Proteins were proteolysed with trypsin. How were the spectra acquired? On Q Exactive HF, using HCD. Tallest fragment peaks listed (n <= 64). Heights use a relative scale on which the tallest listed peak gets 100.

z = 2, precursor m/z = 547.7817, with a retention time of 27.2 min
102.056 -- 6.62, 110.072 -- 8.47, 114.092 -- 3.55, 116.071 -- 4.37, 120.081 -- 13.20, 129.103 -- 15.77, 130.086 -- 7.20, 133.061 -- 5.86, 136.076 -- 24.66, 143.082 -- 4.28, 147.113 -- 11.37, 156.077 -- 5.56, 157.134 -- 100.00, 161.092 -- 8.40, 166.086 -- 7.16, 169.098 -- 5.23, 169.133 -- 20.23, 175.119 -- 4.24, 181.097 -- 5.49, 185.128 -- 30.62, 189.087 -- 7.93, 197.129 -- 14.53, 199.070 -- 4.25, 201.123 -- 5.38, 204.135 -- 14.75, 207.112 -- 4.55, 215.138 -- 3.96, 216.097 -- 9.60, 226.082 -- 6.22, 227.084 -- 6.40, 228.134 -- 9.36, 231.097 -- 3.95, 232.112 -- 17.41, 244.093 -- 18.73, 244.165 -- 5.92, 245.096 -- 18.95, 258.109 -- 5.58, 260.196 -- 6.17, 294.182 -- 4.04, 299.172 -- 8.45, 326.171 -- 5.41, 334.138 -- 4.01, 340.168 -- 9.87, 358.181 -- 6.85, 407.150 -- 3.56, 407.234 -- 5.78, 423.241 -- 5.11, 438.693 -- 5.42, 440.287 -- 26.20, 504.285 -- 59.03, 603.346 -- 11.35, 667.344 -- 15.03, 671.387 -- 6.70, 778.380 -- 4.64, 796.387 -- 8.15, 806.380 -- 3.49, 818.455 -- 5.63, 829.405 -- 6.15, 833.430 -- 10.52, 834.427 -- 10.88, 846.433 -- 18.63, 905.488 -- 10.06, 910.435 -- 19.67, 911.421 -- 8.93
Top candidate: ALNEYPM(ox)LK (99%)
Modifications: oxidation on M7
Calculated mass: 1093.5478 Da
Cleavages seen: 7 of 8
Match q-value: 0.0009
What each peak is: 147.113 = y1, 260.196 = y2, 407.234 = y3, 504.285 = y4, 667.344 = y5, 796.387 = y6, 910.435 = y7, 185.128 = b2, 299.172 = b3, 129.103 = y1-H2O, 130.086 = y1-NH3, 440.287 = y4-CH4SO, 603.346 = y5-CH4SO, 778.380 = y6-H2O, 846.433 = y7-CH4SO, 157.134 = a2, 216.097 = internal-NE-CO, 226.082 = internal-NE-H2O, 228.134 = internal-LN, 244.093 = internal-NE, 245.096 = internal-PM(ox), 358.181 = internal-PM(ox)L, 102.056 = E immonium, 136.076 = Y immonium